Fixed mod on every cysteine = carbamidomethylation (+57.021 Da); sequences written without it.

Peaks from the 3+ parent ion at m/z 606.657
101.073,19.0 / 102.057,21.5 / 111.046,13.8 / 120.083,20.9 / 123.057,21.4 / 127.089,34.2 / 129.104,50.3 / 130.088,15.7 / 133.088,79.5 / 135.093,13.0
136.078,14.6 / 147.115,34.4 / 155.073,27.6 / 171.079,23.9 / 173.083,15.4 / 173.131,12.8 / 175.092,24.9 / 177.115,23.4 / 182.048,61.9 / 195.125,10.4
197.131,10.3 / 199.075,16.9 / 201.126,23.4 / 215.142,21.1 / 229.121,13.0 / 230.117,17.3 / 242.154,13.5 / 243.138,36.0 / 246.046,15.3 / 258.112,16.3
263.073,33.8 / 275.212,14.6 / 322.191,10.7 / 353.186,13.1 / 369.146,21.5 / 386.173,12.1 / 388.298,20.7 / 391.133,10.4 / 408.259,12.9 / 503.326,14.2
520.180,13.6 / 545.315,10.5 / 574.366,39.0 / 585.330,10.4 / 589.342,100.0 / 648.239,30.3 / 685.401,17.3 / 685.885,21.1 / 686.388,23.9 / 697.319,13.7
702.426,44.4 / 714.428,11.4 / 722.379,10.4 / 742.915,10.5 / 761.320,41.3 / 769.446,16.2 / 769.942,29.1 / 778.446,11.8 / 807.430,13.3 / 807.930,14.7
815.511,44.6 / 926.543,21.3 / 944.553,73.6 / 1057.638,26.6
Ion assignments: y1 +K at 147.115, y2 +K at 275.212, y3 +L at 388.298, y4 +D at 503.326, y5 +A at 574.366, y6 +Q at 702.426, y7 +L at 815.511, y7²⁺ at 408.259, y8 +E at 944.553, y9 +I at 1057.638, y13²⁺ at 778.446, b2 +DM[+15.9949] at 263.073, b3 +Q at 391.133, b4 +E at 520.180, b5 +Q at 648.239, b6 +L at 761.320, y1-H2O at 129.104, y1-NH3 at 130.088, y6-NH3 at 685.401, y8-H2O at 926.543, y13-H2O²⁺ at 769.446, y13-NH3²⁺ at 769.942, b2-CH4SO at 199.075, int(QEQ) at 386.173, imm Q at 101.073, imm E at 102.057
Best match: DM[+15.9949]QEQLIELQADLKK
Assignment confidence: 99%
Elemental formula: C77H132N20O28S
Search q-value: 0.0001
Protein: Quaternary amine transport ATP-binding protein (opuAA, A0A1D2KA31)
Organism: Brochothrix thermosphacta
Precursor neutral mass: 1816.949 Da
Order not shown by the fragments: D1-M2

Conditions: Recorded for this sample: material: bacterial cells; medium: meat simulation medium; time: exponential growth phase. The enzyme used for digestion was trypsin. Precursors were fragmented using HCD; instrument: Q Exactive HF-X.